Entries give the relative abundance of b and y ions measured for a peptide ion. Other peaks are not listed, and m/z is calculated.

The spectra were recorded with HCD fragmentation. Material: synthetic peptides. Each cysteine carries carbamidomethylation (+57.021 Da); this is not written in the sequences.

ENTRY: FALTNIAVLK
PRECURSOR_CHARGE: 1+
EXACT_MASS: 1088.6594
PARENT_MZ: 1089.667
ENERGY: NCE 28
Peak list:
#1 147.113 : 0.040 [y1]
#2 219.113 : 0.080 [b2]
#3 260.197 : 0.130 [y2]
#4 332.197 : 0.130 [b3]
#5 359.265 : 0.210 [y3]
#6 430.302 : 0.990 [y4]
#7 433.245 : 0.160 [b4]
#8 543.386 : 0.340 [y5]
#9 547.287 : 0.520 [b5]
#10 657.429 : 0.330 [y6]
#11 660.372 : 0.800 [b6]
#12 731.409 : 0.920 [b7]
#13 758.477 : 0.290 [y7]
#14 830.477 : 1.000 [b8]
#15 871.561 : 0.200 [y8]
#16 942.598 : 0.040 [y9]
#17 943.561 : 0.330 [b9]

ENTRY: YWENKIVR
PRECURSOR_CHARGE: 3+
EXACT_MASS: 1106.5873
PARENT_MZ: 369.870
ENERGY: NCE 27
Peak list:
#1 175.119 : 0.370 [y1]
#2 274.187 : 0.780 [y2]
#3 315.208 : 0.210 [y5++]
#4 350.150 : 0.140 [b2]
#5 379.730 : 0.190 [y6++]
#6 387.271 : 0.750 [y3]
#7 472.769 : 1.000 [y7++]
#8 515.366 : 0.290 [y4]
#9 629.409 : 0.590 [y5]
#10 758.452 : 0.490 [y6]

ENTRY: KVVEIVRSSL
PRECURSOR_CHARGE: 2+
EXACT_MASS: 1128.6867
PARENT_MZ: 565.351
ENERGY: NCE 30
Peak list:
#1 132.102 : 0.028 [y1]
#2 219.134 : 0.014 [y2]
#3 228.171 : 0.222 [b2]
#4 327.239 : 0.125 [b3]
#5 412.771 : 0.028 [b7++]
#6 456.282 : 0.056 [b4]
#7 462.267 : 0.069 [y4]
#8 499.803 : 0.069 [b9++]
#9 561.336 : 0.194 [y5]
#10 569.366 : 0.042 [b5]
#11 668.434 : 0.014 [b6]
#12 674.420 : 0.222 [y6]
#13 803.462 : 0.389 [y7]
#14 902.531 : 1.000 [y8]
#15 1001.599 : 0.347 [y9]

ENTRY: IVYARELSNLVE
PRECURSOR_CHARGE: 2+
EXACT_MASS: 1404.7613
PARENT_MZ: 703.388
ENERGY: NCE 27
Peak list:
#1 148.060 : 0.270 [y1]
#2 213.160 : 0.450 [b2]
#3 247.129 : 0.560 [y2]
#4 360.213 : 0.030 [y3]
#5 376.223 : 0.040 [b3]
#6 423.248 : 0.020 [b7++]
#7 466.764 : 0.030 [b8++]
#8 474.256 : 0.120 [y4]
#9 515.780 : 0.020 [y9++]
#10 523.785 : 0.690 [b9++]
#11 561.288 : 0.020 [y5]
#12 580.327 : 0.600 [b10++]
#13 603.361 : 0.030 [b5]
#14 629.861 : 0.030 [b11++]
#15 732.404 : 0.050 [b6]
#16 845.488 : 0.250 [b7]
#17 932.520 : 0.140 [b8]
#18 959.516 : 0.030 [y8]
#19 1030.553 : 0.060 [y9]
#20 1046.563 : 0.990 [b9]
#21 1159.647 : 1.000 [b10]
#22 1193.616 : 0.240 [y10]
#23 1258.715 : 0.100 [b11]
#24 1292.684 : 0.010 [y11]

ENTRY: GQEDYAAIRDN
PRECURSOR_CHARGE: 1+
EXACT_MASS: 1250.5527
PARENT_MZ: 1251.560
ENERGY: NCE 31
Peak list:
#1 186.087 : 0.030 [b2]
#2 404.189 : 0.050 [y3]
#3 430.157 : 0.070 [b4]
#4 588.310 : 0.050 [y5]
#5 659.347 : 0.060 [y6]
#6 664.257 : 0.050 [b6]
#7 735.294 : 0.100 [b7]
#8 822.410 : 1.000 [y7]
#9 848.378 : 0.060 [b8]
#10 937.437 : 0.180 [y8]
#11 1004.480 : 0.130 [b9]
#12 1119.506 : 0.380 [b10]

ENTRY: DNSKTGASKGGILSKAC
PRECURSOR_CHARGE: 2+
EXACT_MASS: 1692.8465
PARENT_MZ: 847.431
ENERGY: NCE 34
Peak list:
#1 179.048 : 0.620 [y1]
#2 230.077 : 1.000 [b2]
#3 250.086 : 0.730 [y2]
#4 317.109 : 0.390 [b3]
#5 378.181 : 0.960 [y3]
#6 445.204 : 0.110 [b4]
#7 465.213 : 0.890 [y4]
#8 502.244 : 0.100 [b11++]
#9 546.252 : 0.590 [b5]
#10 558.786 : 0.030 [b12++]
#11 574.808 : 0.020 [y12++]
#12 578.297 : 0.370 [y5]
#13 603.273 : 0.130 [b6]
#14 615.328 : 0.030 [b13++]
#15 625.332 : 0.080 [y13++]
#16 658.844 : 0.070 [b14++]
#17 674.310 : 0.170 [b7]
#18 689.380 : 0.130 [y14++]
#19 691.381 : 0.050 [y6]
#20 722.891 : 0.290 [b15++]
#21 732.896 : 0.150 [y15++]
#22 748.402 : 0.080 [y7]
#23 758.410 : 0.500 [b16++]
#24 761.342 : 0.090 [b8]
#25 789.917 : 0.160 [y16++]
#26 805.424 : 0.310 [y8]
#27 889.437 : 0.140 [b9]
#28 933.519 : 0.140 [y9]
#29 946.459 : 0.060 [b10]
#30 1003.480 : 0.110 [b11]
#31 1020.551 : 0.250 [y10]
#32 1091.588 : 0.100 [y11]
#33 1116.564 : 0.210 [b12]
#34 1148.609 : 0.400 [y12]
#35 1229.648 : 0.230 [b13]
#36 1249.657 : 0.470 [y13]
#37 1316.680 : 0.130 [b14]
#38 1377.752 : 0.050 [y14]
#39 1444.775 : 0.030 [b15]
#40 1464.784 : 0.030 [y15]

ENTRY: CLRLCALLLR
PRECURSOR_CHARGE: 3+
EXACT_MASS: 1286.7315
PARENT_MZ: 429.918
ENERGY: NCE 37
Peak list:
#1 175.119 : 0.830 [y1]
#2 201.147 : 0.010 [y3++]
#3 215.615 : 0.080 [b3++]
#4 272.157 : 0.040 [b4++]
#5 274.122 : 0.070 [b2]
#6 288.203 : 0.480 [y2]
#7 352.173 : 0.060 [b5++]
#8 387.691 : 0.010 [b6++]
#9 401.287 : 1.000 [y3]
#10 430.223 : 0.440 [b3]
#11 507.816 : 0.280 [y8++]
#12 514.371 : 0.510 [y4]
#13 543.307 : 0.270 [b4]
#14 564.358 : 0.250 [y9++]
#15 585.408 : 0.400 [y5]
#16 703.338 : 0.200 [b5]
#17 745.439 : 0.150 [y6]
#18 774.375 : 0.190 [b6]
#19 858.523 : 0.080 [y7]
#20 887.459 : 0.030 [b7]

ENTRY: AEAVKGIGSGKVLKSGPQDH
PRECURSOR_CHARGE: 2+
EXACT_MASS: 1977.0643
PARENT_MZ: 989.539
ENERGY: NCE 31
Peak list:
#1 156.077 : 0.227 [y1]
#2 201.087 : 0.182 [b2]
#3 271.104 : 0.091 [y2]
#4 272.124 : 0.864 [b3]
#5 371.193 : 0.318 [b4]
#6 496.215 : 0.136 [y4]
#7 499.287 : 0.045 [b5]
#8 553.237 : 0.182 [y5]
#9 556.309 : 0.273 [b6]
#10 640.269 : 0.409 [y6]
#11 669.393 : 0.273 [b7]
#12 726.414 : 0.091 [b8]
#13 740.399 : 0.091 [y15++]
#14 768.363 : 0.227 [y7]
#15 804.447 : 0.364 [y16++]
#16 853.981 : 0.091 [y17++]
#17 854.491 : 0.136 [b18++]
#18 881.448 : 0.136 [y8]
#19 889.500 : 0.182 [y18++]
#20 912.005 : 1.000 [b19++]
#21 980.516 : 0.682 [y9]
#22 1097.631 : 0.136 [b12]
#23 1165.632 : 0.091 [y11]
#24 1210.715 : 0.136 [b13]
#25 1252.664 : 0.091 [y12]
#26 1309.686 : 0.455 [y13]
#27 1338.810 : 0.182 [b14]
#28 1479.791 : 0.455 [y15]

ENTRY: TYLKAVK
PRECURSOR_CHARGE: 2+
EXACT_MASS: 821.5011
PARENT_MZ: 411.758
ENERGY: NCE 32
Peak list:
#1 147.113 : 0.370 [y1]
#2 246.181 : 0.180 [y2]
#3 265.118 : 0.390 [b2]
#4 317.218 : 0.510 [y3]
#5 361.234 : 0.210 [y6++]
#6 445.313 : 0.460 [y4]
#7 558.397 : 1.000 [y5]
#8 577.334 : 0.090 [b5]
#9 721.461 : 0.170 [y6]